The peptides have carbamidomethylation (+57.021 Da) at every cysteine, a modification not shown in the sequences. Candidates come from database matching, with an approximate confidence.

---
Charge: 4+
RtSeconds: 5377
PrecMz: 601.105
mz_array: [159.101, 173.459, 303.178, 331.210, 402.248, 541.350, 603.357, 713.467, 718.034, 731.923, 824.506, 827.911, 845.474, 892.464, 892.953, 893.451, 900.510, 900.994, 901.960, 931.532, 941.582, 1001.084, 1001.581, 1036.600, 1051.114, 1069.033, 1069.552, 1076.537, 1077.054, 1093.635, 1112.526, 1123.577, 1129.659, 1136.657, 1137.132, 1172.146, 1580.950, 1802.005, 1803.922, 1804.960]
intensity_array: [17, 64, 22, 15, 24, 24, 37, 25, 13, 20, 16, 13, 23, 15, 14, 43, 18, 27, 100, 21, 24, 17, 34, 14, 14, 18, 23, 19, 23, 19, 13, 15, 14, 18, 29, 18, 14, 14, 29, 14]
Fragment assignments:
* 331.210 = z3 +ISK
* 541.350 = z5 +IP
* 824.506 = z8 +VPS
* 603.357 = z11^2 +RPQ
* 845.474 = z15^2
* 1001.084 = z18^2 +VVL
* 303.178 = c2 +ER
* 402.248 = c3 +V
* 713.467 = c6 +VVL
* 941.582 = c8 +EV
* 931.532 = c16^2
* 1036.600 = c18^2 +IP
* 1136.657 = c20^2 +IS
* 1001.581 = z18^2 iso1
Peptide: ERVVVLEVQQRPQVPSIPISK
ID confidence: 0.90
Mods: none
Share of listed intensity explained: 34%
Backbone bonds with an ion: 9 of 20
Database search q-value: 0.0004
Source protein: Ubiquitin carboxyl-terminal hydrolase 19 (Usp19, Q3UJD6)
Protein's organism: Mus musculus
Residues the ladder does not order: E1-R2, V4-L6, E7-V8, R11-Q13, V14-S16, I17-P18, I19-S20

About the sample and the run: Biological source: Mus musculus. The sample: run type: fraction series; strain: C57BL/6; material: cerebellum; extract: synaptosome fraction; treatment: DSSO cross-linking; fraction: SCX fraction 17. Proteins were subjected to digestion with trypsin. Recorded with ETD fragmentation (instrument: LTQ Orbitrap Elite).